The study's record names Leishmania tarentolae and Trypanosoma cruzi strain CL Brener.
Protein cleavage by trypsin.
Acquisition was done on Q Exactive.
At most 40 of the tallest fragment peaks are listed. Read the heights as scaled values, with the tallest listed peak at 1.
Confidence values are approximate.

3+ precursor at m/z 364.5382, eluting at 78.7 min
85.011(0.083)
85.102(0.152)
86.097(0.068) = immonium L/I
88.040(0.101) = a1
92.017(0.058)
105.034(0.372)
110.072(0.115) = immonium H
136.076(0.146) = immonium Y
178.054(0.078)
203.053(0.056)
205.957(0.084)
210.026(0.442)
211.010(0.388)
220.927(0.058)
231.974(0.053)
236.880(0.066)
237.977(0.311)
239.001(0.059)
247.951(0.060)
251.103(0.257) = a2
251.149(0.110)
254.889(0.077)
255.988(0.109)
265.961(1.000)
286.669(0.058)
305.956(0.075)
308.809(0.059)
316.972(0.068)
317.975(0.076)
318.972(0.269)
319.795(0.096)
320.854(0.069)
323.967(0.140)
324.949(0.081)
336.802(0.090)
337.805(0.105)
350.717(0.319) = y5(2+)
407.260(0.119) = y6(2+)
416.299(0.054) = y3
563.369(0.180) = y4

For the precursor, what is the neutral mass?
The m/z less the proton mass (1.00728), all multiplied by 3, is 1090.593 Da.

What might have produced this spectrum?
- DYLHFIRK, 0.98

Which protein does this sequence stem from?
40S ribosomal protein S11, putative (Tc00.1047053507837.50, Q4D4L4, Trypanosoma cruzi), residues 107 to 114 (not unique: other genes encoding it, 2).

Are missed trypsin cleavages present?
No cut occurred after R7, so the count is 1.

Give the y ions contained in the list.
y3, y4, y5 and y6.